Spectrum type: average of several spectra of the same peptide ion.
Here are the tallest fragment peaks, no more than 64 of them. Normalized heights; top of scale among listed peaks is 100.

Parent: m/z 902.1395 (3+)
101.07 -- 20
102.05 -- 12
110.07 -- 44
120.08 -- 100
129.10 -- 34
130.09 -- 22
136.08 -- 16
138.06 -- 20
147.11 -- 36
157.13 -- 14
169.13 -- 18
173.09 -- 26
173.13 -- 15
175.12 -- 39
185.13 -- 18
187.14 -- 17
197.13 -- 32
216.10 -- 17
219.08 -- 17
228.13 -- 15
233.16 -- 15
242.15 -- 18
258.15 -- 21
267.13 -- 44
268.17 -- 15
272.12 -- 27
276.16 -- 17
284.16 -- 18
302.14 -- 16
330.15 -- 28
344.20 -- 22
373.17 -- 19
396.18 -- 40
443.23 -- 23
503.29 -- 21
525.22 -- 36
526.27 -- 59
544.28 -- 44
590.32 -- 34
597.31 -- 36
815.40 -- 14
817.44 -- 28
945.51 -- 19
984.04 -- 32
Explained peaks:
* 101.07 = immonium Q
* 102.05 = immonium E
* 120.08 = immonium F
* 129.10 = y1-H2O
* 130.09 = y1-NH3
* 147.11 = y1
* 157.13 = internal AL-CO
* 173.09 = internal TA
* 185.13 = internal AL
* 216.10 = internal SQ
* 228.13 = internal NL
* 242.15 = internal LQ
* 258.15 = y2-H2O
* 272.12 = internal AEA
* 276.16 = y2
* 302.14 = internal TAE
* 330.15 = b3
* 373.17 = internal TAEA
* 443.23 = b4
* 503.29 = y4
* 526.27 = b5-H2O
* 544.28 = b5
* 590.32 = y5
* 597.31 = b6-H2O
* 815.40 = b8
* 817.44 = y7
* 945.51 = y8
Top hit: Q(pyro)AFLTAEALTSISQTTLQNLSNLEK
Probability correct: 90%
Intensity explained: 63%
Source protein: D-lactate dehydrogenase (ldhA, P52643)
Location: 296-320
Order not fixed by the main ion series: Q1-F3, A6-A8, L9-L17, N19-L20, N22-L23

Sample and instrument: Sample origin: Escherichia coli. The spectra were recorded with HCD fragmentation.